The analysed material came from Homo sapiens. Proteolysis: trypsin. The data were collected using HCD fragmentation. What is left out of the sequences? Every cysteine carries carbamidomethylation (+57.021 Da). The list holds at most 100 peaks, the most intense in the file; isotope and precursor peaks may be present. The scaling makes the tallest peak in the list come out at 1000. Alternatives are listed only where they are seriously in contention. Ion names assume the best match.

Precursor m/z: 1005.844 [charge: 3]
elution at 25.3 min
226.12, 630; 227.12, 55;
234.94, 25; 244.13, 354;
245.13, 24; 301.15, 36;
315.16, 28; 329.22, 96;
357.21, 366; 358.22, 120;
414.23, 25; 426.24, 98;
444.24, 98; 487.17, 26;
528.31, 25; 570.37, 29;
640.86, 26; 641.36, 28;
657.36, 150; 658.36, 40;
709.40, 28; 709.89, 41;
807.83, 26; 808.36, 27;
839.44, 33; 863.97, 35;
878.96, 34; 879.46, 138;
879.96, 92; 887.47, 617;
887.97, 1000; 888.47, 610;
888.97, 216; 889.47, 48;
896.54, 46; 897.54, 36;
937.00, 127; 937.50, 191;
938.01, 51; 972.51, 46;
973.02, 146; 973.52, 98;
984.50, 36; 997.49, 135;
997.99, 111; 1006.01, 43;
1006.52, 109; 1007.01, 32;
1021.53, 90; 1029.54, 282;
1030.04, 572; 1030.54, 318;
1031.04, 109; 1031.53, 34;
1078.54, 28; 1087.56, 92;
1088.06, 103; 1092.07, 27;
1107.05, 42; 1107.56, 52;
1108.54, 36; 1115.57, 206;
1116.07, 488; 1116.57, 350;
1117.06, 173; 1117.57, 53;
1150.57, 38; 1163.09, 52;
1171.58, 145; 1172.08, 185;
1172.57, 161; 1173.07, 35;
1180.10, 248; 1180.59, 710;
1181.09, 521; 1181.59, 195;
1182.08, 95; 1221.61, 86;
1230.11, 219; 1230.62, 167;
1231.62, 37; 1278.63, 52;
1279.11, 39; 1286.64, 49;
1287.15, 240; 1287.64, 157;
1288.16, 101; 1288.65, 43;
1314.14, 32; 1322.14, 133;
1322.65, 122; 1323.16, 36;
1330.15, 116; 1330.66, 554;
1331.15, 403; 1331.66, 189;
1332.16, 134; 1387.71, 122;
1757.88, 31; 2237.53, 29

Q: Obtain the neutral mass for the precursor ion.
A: Neutral mass: 3014.510 Da; formula: (m/z − 1.00728) × 3.

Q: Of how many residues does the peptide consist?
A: Residues: 27.

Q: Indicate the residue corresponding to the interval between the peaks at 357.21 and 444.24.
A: Gap: 87.03 | Match: serine (S) | Residue mass: 87.03

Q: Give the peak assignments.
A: 226.12 b2-H2O, 227.12 b2-H2O 13C, 244.13 b2, 245.13 b2 13C, 301.15 int. SNV, 315.16 int. LSN, 329.22 a3, 357.21 b3, 358.22 b3 13C, 414.23 int. LSNV, 426.24 b4-H2O, 444.24 b4, 570.37 y5, 640.86 y11(2+), 641.36 y11(2+) 13C, 657.36 b6, 658.36 b6 13C, 709.40 y12(2+), 878.96 y15-NH3(2+), 887.47 y15(2+), 887.97 y15(2+) 13C, 888.47 y15(2+) 13C2, 888.97 y15(2+) 13C3, 896.54 y8, 897.54 y8 13C, 937.00 y16(2+), 937.50 y16(2+) 13C, 938.01 y16(2+) 13C2, 972.51 y17(2+), 1029.54 y18(2+), 1030.04 y18(2+) 13C, 1030.54 y18(2+) 13C2, 1031.04 y18(2+) 13C3, 1078.54 y19-NH3(2+), 1107.05 y20-NH3(2+), 1107.56 y20-NH3(2+) 13C, 1115.57 y20(2+), 1116.07 y20(2+) 13C, 1116.57 y20(2+) 13C2, 1117.06 y20(2+) 13C3, 1171.58 y21-NH3(2+), 1172.08 y21-NH3(2+) 13C, 1172.57 y21-NH3(2+) 13C2, 1173.07 y21-NH3(2+) 13C3, 1180.10 y21(2+), 1286.64 y23(2+), 1330.15 y24(2+)

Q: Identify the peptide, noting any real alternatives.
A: [+43.0058]-SLLSNVEGDNAVPMQHNNRPTQPLKGR
Certainty: near certain, 99%
Also possible: -